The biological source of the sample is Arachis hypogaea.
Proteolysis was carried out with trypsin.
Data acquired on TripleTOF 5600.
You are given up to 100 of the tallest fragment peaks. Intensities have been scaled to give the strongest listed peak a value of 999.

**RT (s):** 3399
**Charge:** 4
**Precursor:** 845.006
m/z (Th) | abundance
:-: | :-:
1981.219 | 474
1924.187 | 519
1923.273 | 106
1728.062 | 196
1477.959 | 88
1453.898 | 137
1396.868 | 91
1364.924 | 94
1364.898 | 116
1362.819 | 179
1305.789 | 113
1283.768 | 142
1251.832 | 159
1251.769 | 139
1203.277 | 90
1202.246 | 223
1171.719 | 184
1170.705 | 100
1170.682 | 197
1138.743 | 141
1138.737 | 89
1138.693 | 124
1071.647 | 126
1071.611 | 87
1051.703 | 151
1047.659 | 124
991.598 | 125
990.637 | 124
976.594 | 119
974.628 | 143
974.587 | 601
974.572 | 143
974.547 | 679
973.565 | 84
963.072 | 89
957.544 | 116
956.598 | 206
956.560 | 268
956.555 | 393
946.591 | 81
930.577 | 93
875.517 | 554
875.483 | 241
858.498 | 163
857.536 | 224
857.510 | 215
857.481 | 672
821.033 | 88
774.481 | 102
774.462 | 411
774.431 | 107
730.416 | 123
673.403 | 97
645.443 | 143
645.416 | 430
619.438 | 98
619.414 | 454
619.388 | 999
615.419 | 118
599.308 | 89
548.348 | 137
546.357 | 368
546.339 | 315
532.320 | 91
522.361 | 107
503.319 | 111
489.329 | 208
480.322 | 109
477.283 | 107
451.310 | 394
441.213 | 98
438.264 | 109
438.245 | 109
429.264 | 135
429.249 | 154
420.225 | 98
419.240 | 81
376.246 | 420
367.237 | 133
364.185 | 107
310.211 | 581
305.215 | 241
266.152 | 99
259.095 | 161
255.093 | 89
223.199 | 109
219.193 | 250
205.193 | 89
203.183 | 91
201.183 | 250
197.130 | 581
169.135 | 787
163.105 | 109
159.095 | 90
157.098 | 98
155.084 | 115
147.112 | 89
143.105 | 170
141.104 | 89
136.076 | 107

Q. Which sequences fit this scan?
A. [iTRAQ8plex]-ALGVETVPVLIGPVSYLLLSK[iTRAQ8plex]PAK[iTRAQ8plex], probability 0.99

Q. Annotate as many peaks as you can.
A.
451.310: y1+
522.361: y2+
619.414: y3+
310.211: y3++
1051.703: y4+
1138.743: y5+
1251.832: y6+
1364.898: y7+
821.033: y9++
1728.062: y10+
1924.187: y12+
1981.219: y13+
1047.659: y14++
1202.246: y17++
376.246: b1+
489.329: b2+
546.357: b3+
645.416: b4+
774.462: b5+
875.517: b6+
974.587: b7+
1071.647: b8+
1170.705: b9+
1283.768: b10+
1396.868: b11+
1453.898: b12+
857.510: b6-H2O+
956.560: b7-H2O+
946.591: a7+
364.185: int(SYL)
503.319: int(YLLL)
136.076: immonium Y